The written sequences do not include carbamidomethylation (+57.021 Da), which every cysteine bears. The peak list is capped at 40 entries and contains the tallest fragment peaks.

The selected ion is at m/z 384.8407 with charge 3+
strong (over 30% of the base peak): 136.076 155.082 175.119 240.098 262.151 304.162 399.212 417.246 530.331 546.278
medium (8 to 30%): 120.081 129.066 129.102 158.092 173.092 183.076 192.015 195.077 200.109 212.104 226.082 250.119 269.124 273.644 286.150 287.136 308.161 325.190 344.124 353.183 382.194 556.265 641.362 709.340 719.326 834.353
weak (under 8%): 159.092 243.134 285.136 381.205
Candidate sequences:
1. EAENYFHSR | 99%
Monoisotopic mass: 1151.4996 Da
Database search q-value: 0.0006
From protein: Pyridoxine-5'-phosphate oxidase (Pnpo, Q91XF0)
Protein positions: 153-161
Taxon: Mus musculus
Peak identities:
- F immonium, 120.081
- Y immonium, 136.076
- y_1-NH3, 158.092
- a_2, 173.092
- y_1, 175.119
- b_2-H2O, 183.076
- y_3²⁺, 200.109
- y_2, 262.151
- y_4²⁺, 273.644
- int FH, 285.136
- y_3-H2O, 381.205
- y_3, 399.212
- y_4, 546.278
- y_5, 709.340

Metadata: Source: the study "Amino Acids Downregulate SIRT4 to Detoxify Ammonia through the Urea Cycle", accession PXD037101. Sample organism: Mus musculus. The sample: material: liver; extract: carbamyl-lysine peptide immunoenrichment. Protein cleavage by trypsin. The mass spectrometer used was Orbitrap Fusion Lumos, with HCD as the fragmentation method.